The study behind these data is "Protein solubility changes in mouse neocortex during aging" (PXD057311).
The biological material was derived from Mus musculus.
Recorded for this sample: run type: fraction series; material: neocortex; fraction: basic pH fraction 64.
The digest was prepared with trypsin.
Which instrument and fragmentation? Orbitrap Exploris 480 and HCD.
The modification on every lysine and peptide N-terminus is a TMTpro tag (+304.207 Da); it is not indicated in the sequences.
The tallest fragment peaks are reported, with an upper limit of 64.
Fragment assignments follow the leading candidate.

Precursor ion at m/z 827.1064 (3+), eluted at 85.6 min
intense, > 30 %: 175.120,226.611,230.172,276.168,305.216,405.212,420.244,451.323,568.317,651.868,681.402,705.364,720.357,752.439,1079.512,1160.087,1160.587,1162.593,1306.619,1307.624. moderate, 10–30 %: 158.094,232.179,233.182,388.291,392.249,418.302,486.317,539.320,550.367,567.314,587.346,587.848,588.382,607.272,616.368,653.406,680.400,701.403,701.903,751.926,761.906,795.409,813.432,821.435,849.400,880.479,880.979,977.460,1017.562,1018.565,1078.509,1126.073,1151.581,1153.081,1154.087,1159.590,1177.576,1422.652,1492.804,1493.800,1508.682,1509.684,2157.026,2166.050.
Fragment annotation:
175.120: y1 +R
276.168: y2 +T
405.212: y3 +E
607.272: y5 +SD
720.357: y6 +I
849.400: y7 +E
977.460: y8 +Q
1078.509: y9 +T
1177.576: y10 +V
1306.619: y11 +E
1508.682: y13 +SD
392.249: b1 +S
539.320: b2 +F
486.317: b3 2+ +K
587.346: b5 2+ +SD
651.868: b6 2+ +E
701.403: b7 2+ +V
751.926: b8 2+ +T
880.479: b10 2+ +QE
158.094: y1-NH3
821.435: p-NH3 3+
305.216: cleaved tag
587.848: b5 2+ isotope
701.903: b7 2+ isotope
880.979: b10 2+ isotope
1079.512: y9 isotope
1307.624: y11 isotope
Best hit: SFKSDEVTQEISDETR
Confidence in the match: confident
Modifications: only the fixed ones
Calculated monoisotopic mass: 2478.2735 Da
Precursor mass error: +9.6 ppm
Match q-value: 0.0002
Source protein: Mitogen-activated protein kinase kinase kinase kinase 5 (Map4k5, Q8BPM2)
Taxon: Mus musculus
Order not shown by the fragments: S4-D5, S12-D13